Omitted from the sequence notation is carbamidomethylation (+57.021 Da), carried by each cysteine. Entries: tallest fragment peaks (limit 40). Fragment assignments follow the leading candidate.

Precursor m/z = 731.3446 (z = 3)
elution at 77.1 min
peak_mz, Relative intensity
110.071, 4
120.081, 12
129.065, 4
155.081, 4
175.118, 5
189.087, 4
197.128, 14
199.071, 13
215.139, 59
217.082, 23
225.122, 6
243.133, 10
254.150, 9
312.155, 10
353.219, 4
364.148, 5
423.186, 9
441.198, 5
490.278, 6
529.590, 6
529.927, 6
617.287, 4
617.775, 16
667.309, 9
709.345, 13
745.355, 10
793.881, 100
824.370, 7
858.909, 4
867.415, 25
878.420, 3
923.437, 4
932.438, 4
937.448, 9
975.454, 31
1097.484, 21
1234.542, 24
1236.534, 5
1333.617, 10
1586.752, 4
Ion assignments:
y1 175.118
y5 709.345
y6 824.370
y7 937.448
y8 1097.484
y9 1234.542
y9^2 617.775
y10 1333.617
y10^2 667.309
y12^2 745.355
y13 1586.752
y13^2 793.881
y14^2 867.415
y16^2 975.454
b2 243.133
y14-17^2 858.909
b2-18 225.122
b3-18 312.155
b4-18 441.198
a2 215.139
internal-PG 155.081
internal-SE-28 189.087
internal-SE-18 199.071
internal-SE 217.082
internal-PGV 254.150
internal-PGVV 353.219
internal-SEF 364.148
internal-PGVVH 490.278
Imm-H 110.071
Imm-F 120.081
Potential peptides: {"EISEFPGVVHCLDFQQMR": "99%"}
Modified residues: only the fixed ones | Molecular formula: C96H146N26O29S2 | Calculated monoisotopic mass: 2191.0190 Da | Mass error: -3.2 ppm | Intensity explained: 89% | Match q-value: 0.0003 | Observed mass: 2191.012 Da | Residues the ladder does not order: E1-I2, S3-E4, G7-V8, F14-M17

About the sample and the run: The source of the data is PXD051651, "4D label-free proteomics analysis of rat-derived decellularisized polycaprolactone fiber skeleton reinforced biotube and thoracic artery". Species sampled: Rattus norvegicus. Sample conditions: material: decellularized polycaprolactone fiber reinforced biotube. The enzyme used for digestion was trypsin. Spectra were acquired by HCD fragmentation; the instrument was Orbitrap Fusion.